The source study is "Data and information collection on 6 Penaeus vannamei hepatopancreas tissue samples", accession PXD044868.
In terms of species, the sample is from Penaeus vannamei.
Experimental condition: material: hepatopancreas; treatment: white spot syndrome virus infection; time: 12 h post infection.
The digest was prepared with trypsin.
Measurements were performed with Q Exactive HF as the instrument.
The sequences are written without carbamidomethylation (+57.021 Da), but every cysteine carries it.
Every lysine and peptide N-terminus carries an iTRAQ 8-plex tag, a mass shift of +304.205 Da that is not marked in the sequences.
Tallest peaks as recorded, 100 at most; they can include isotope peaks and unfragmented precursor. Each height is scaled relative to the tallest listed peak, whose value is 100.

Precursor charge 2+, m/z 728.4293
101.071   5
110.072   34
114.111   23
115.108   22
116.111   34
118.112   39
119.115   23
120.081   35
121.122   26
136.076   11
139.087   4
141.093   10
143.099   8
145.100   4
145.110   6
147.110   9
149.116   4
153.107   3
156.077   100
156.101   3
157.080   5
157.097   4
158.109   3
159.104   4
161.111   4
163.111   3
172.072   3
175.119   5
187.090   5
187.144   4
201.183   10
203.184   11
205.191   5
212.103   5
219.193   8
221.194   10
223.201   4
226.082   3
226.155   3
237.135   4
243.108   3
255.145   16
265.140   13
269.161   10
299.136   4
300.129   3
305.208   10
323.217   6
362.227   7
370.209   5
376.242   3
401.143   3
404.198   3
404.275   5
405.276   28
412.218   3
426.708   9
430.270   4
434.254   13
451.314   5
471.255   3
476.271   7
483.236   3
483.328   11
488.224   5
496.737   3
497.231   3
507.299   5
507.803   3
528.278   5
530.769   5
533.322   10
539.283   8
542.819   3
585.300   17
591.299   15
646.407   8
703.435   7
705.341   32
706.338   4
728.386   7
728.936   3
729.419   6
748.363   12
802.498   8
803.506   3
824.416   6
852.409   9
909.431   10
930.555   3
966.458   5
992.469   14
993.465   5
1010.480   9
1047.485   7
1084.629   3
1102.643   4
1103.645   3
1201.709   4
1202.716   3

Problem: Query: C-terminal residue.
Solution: Histidine [H].

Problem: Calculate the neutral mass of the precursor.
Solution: First m/z − 1.00728, then × 2: 1454.844 Da.

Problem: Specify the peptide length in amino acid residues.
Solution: 12 residues long.

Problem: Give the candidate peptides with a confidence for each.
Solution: EVIGVGATAVVH
Certainty: secure
Also possible: none close

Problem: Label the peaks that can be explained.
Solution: imm H = 110.072 | tag reporter = 114.111 | tag reporter = 115.108 | tag reporter = 116.111 | tag reporter = 118.112 | tag reporter = 119.115 | tag reporter = 121.122 | y1 = 156.077 | y1+i = 157.080 | y2-18 = 237.135 | y2 = 255.145 | b1 = 434.254 | b2 = 533.322 | b3 = 646.407 | b4 = 703.435 | b5 = 802.498 | b5+i = 803.506 | b7 = 930.555 | b9-18 = 1084.629 | b9 = 1102.643 | b9+i = 1103.645 | b10 = 1201.709 | b10+i = 1202.716

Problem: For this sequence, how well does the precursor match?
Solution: theoretical_mz=728.4273; error=+2.8 ppm.

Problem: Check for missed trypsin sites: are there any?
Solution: There are none.

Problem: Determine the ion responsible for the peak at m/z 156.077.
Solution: What appears at m/z 156.077 is y1, namely the last residue (H), charge 1+.

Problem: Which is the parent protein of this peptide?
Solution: non-specific serine/threonine protein kinase (C7M84_020209, A0A3R7LXP0), residues 56 to 67.